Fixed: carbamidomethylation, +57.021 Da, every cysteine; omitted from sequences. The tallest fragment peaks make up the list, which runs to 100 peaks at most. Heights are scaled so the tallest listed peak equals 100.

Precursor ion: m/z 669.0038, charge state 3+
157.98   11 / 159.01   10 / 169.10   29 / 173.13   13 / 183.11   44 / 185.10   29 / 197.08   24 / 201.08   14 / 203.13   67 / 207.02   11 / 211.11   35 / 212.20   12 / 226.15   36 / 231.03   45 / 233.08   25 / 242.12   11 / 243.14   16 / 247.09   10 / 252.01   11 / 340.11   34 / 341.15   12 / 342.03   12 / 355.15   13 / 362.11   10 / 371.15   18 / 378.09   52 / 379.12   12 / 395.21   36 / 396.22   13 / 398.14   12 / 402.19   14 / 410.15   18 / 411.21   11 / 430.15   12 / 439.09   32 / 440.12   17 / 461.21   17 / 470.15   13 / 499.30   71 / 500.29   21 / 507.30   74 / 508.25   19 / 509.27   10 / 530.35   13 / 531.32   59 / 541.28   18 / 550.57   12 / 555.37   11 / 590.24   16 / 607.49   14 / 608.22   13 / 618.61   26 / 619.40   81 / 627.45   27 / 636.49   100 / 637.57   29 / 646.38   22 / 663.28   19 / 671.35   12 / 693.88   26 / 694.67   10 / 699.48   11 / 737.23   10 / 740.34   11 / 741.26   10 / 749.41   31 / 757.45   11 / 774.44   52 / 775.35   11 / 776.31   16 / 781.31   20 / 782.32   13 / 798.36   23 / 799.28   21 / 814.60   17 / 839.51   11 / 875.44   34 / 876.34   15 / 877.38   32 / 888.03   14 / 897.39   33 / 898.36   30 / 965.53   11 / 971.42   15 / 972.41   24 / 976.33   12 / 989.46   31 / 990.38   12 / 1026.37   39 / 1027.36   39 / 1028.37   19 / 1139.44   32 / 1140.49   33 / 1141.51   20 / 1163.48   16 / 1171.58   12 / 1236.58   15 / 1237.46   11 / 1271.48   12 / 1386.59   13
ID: MVM[Oxidation]IQDGPQNTGADK[Label:13C(6)15N(2)]PLR[Label:13C(6)15N(4)]
Match confidence: moderate
Competing matches: M[Oxidation]VMIQDGPQNTGADK[Label:13C(6)15N(2)]PLR[Label:13C(6)15N(4)] (very low)
The site of the modification is ambiguous.
Measured neutral mass: 2003.990 Da
Peak labels for the leading candidate: {"185.10": "y1", "203.13": "a2", "231.03": "b2", "378.09": "b3", "379.12": "b3 isotope", "395.21": "y3", "396.22": "y3 isotope", "531.32": "y4", "636.49": "y12(2+)", "646.38": "y5", "663.28": "precursor-H2O(3+)", "671.35": "b13-H2O(2+)", "693.88": "y13(2+)", "774.44": "y7", "775.35": "y7 isotope", "814.60": "y15(2+)", "875.44": "y8", "876.34": "y8 isotope", "888.03": "y16(2+)", "989.46": "y9", "990.38": "y9 isotope", "1271.48": "y12 or b12-NH3", "1386.59": "y13"}

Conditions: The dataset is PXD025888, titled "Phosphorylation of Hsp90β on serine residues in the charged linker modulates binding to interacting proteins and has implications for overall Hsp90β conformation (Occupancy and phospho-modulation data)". Sample species: Homo sapiens. Acquisition was done on Orbitrap Fusion. Fragment masses are of low resolution, good to about 0.5 m/z.